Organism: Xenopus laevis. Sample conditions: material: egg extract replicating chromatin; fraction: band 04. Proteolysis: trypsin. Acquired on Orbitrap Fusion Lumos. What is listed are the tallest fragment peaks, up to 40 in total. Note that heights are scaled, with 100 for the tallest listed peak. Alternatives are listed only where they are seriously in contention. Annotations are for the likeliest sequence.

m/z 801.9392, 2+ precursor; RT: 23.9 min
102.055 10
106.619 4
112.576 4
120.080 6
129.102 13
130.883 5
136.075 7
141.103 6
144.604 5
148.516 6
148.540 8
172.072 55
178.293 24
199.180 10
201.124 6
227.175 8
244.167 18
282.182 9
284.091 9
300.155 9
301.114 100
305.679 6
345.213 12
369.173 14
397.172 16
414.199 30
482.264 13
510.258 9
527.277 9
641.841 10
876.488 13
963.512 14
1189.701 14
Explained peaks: 102.055 (Imm-E), 129.102 (y1-H2O), 136.075 (Imm-Y), 172.072 (b2), 199.180 (int(IL-CO)), 201.124 (int(LS)), 227.175 (int(IL)), 244.167 (y2), 282.182 (int(PAL)), 284.091 (b3-NH3), 300.155 (int(GEI)), 301.114 (b3), 345.213 (y3), 397.172 (b4-NH3), 414.199 (b4), 482.264 (y9++), 510.258 (b5-NH3), 527.277 (b5), 876.488 (y8), 963.512 (y9), 1189.701 (y11)
First choice: NGEILLSPALSYTPK, 0.99
Mods: none
Theoretical neutral mass: 1601.8665 Da
Error: -1.6 ppm
Intensity explained: 80%
Backbone bonds with an ion: 8 of 14
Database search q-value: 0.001
Precursor neutral mass: 1601.864 Da